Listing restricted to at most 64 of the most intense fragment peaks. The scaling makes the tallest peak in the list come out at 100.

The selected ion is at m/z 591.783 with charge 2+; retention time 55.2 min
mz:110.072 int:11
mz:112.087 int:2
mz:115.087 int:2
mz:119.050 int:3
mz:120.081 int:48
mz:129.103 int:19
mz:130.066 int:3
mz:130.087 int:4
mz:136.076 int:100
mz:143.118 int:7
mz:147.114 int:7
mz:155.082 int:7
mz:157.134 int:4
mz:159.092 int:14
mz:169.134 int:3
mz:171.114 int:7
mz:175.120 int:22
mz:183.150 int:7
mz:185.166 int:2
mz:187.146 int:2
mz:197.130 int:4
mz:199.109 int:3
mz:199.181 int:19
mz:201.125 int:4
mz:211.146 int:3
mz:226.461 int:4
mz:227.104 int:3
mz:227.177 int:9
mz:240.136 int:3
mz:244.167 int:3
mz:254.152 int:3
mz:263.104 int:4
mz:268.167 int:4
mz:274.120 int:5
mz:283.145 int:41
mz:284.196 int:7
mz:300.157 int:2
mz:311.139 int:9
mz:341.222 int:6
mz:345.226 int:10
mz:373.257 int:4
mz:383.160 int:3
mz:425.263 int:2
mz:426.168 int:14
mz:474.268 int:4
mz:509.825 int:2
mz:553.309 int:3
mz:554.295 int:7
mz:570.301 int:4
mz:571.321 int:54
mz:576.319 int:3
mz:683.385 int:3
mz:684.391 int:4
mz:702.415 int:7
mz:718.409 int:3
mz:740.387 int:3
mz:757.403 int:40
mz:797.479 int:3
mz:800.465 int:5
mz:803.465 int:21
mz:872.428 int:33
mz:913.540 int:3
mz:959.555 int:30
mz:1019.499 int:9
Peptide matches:
* YFDWPEGLR, 99%
Modifications: none | Molecular formula: C57H75N13O15 | Intensity explained: 64% | Bonds covered: 7 of 8 | Neutral mass: 1181.551 Da | Order taken from the database: G7-L8
Labelled peaks: imm. Y 136.076; y5 571.321; imm. F 120.081; a2 283.145; y6 757.403; y7 872.428; y1 175.120; imm. W 159.092; b3 426.168; y3 345.226; y8 1019.499; b2 311.139; y5-NH3 554.295; int. GL-CO 143.118; int. GL 171.114; y4 474.268; int. FD 263.104; int. PE 227.104; y5-H2O 553.309; int. PE-CO 199.109; int. EGL 300.157; imm. R-NH3 112.087

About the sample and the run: The peptides come from proteins digested with trypsin. Fragmented by HCD.